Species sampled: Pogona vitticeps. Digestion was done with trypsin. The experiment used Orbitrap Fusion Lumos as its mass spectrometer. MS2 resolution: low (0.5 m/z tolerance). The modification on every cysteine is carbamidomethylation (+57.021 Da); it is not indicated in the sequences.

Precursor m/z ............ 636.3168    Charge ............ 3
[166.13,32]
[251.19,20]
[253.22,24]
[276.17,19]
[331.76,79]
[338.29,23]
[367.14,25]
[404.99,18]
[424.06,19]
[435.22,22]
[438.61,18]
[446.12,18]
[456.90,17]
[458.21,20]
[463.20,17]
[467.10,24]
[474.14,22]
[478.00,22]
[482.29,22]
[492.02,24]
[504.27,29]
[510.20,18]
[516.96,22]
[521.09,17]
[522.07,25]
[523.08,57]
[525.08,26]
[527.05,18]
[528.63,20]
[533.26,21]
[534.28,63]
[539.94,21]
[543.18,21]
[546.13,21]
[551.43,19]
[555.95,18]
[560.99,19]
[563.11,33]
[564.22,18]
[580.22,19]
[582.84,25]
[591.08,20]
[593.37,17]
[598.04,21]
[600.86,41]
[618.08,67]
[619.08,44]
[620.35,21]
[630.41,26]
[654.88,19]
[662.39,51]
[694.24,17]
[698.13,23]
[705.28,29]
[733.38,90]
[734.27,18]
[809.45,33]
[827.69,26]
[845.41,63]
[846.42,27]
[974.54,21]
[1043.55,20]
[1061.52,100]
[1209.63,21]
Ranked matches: {"HISPVQALSEFKAMDSF": "99%"}
Chemical formula: C86H131N21O26S; Theoretical neutral mass: 1905.9295 Da; Intensity explained: 38%; Bonds covered: 12 of 16; Observed mass: 1905.929 Da
Peak labels:
y1	166.13
b2	251.19
y2	253.22
b6^2	331.76
b3	338.29
b7^2	367.14
b8^2	424.06
b4	435.22
b5	534.28
precursor-H2O^3	630.41
b6	662.39
b7	733.38
b7 iso1	734.27
y7	845.41
y8	974.54
y9	1061.52
b11	1209.63